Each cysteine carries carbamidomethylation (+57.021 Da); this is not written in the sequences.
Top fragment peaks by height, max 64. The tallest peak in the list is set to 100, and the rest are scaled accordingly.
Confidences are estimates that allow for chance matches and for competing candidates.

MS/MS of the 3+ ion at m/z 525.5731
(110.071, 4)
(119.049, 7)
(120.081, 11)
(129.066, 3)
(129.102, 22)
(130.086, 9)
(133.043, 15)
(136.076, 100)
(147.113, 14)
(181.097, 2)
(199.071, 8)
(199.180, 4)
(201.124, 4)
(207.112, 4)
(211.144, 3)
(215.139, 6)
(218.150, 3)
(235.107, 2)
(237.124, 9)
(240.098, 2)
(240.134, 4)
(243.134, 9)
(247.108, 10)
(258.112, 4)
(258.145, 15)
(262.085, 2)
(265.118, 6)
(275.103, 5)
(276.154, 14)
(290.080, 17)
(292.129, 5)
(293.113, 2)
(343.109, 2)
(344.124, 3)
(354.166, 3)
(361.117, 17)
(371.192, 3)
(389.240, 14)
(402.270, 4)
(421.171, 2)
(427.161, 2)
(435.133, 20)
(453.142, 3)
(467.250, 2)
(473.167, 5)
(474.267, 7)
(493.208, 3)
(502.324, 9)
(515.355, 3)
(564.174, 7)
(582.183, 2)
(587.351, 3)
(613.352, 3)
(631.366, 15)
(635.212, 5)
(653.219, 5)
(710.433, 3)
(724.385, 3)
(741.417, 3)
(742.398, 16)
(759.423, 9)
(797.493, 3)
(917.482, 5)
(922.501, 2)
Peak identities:
129.102: y1-18
130.086: y1-17
133.043: imm. C(cam)
136.076: imm. Y
147.113: y1
207.112: internal AY-28
215.139: internal EI-28
235.107: internal AY
243.134: internal EI
258.145: y2-18
262.085: internal CE-28
265.118: a2
275.103: b2-18
276.154: y2
290.080: internal CE
292.129: internal YQ
293.113: b2
343.109: internal CEA-18
361.117: internal CEA
371.192: internal QEI
389.240: y3
421.171: internal YQE
435.133: b3-18
453.142: b3
502.324: y4
564.174: b4-18
582.183: b4
613.352: y5-18
631.366: y5
635.212: b5-18
653.219: b5
741.417: y6-18
742.398: y6-17
759.423: y6
922.501: y7
Likeliest peptide: EYCEAYQEIIEK
ID confidence: 0.99
Mods: only the fixed ones | Elemental formula: C69H103N15O25S | Theoretical neutral mass: 1573.6970 Da | Mass error: +0.3 ppm | Intensity explained: 75% | Backbone bonds with an ion: 10 of 11 | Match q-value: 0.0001 | Neutral mass: 1573.697 Da

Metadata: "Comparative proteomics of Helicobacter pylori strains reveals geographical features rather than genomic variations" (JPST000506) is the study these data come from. The sample: organism: Helicobacter pylori. The peptides result from digestion with trypsin.